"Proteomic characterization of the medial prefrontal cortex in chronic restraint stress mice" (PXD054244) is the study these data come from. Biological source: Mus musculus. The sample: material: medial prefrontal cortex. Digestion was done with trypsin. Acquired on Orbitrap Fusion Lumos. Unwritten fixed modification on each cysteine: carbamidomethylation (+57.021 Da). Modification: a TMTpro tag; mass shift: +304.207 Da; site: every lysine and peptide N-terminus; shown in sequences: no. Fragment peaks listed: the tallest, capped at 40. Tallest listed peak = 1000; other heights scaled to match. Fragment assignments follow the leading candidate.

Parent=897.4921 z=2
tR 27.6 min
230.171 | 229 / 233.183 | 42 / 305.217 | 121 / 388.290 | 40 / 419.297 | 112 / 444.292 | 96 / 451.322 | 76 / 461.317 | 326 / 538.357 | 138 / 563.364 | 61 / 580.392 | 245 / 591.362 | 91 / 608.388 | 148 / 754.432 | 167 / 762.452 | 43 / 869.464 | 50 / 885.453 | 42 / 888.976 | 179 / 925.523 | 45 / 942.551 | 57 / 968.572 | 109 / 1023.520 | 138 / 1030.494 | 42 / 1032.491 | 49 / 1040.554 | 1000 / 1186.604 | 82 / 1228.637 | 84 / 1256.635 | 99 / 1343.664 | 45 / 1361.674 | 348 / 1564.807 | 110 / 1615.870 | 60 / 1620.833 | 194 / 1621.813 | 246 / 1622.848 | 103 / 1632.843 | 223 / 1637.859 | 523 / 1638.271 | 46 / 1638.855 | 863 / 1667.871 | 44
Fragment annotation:
451.322,y1
538.357,y2
754.432,y4
869.464,y5
1186.604,y8
461.317,b1
608.388,b2
762.452,b4
925.523,b5
1040.554,b6
1256.635,b8
1343.664,b9
591.362,b2-NH3
1023.520,b6-NH3
580.392,a2
1228.637,a8
888.976,parent-NH3^2
305.217,cleaved tag
Candidate sequences: {"RFPGYDSESK": "99%"}
PTMs: only the fixed ones
Elemental formula: C68[13C]14H126N16[15N]4O24
Theoretical neutral mass: 1792.9605 Da
Mass error: +5.1 ppm
Explained intensity: 46%
Cleavages seen: 7 of 9
Protein: Large ribosomal subunit protein uL18 (Rpl5, P47962)
Protein positions: 179-188
Order not shown by the fragments: P3-G4, S7-E8